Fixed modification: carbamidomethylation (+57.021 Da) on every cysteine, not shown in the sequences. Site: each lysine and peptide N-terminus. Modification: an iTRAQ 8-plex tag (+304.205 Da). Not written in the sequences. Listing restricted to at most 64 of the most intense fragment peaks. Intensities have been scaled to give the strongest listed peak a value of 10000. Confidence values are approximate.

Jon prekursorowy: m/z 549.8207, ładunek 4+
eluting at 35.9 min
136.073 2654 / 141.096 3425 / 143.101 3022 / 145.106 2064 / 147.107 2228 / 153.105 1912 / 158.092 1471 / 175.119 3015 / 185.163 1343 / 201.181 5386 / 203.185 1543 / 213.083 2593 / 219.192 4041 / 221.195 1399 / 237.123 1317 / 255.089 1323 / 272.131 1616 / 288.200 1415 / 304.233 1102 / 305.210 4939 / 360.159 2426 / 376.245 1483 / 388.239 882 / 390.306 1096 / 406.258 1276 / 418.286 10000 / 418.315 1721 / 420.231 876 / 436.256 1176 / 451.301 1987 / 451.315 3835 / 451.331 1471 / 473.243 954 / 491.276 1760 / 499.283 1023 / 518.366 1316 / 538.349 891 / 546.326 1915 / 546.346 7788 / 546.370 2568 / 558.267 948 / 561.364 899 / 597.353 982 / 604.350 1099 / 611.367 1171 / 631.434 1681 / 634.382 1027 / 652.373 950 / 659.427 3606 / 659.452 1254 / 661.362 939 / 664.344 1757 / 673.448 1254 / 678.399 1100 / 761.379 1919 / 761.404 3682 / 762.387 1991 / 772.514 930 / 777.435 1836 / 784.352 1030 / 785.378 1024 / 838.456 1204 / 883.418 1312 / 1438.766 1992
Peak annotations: 158.092 y1-NH3+ | 175.119 y1+ | 272.131 y2-NH3+ | 305.210 whole tag | 390.306 a1+ | 518.366 a2+ | 546.346 b2+ | 597.353 y7++ | 631.434 a3+ | 659.427 b3+ | 664.344 y5+ | 761.404 y6+ | 1438.766 y9+
ID: LQLVNMKPDFLNR (prob. 99%)
Mods: only the fixed ones
Calculated monoisotopic mass: 2195.2710 Da
Cleavages seen: 7 of 12
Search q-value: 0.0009
Precursor neutral mass: 2195.254 Da
Order taken from the database: L1-Q2, N5-M6, D9-N12

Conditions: Taxon: Arachis hypogaea. Conditions of this sample: run type: fraction series; material: shell; extract: high-pH reversed-phase peptide fraction; itraq channels: mixed treatment conditions. Digestion was done with trypsin. Instrument: TripleTOF 5600.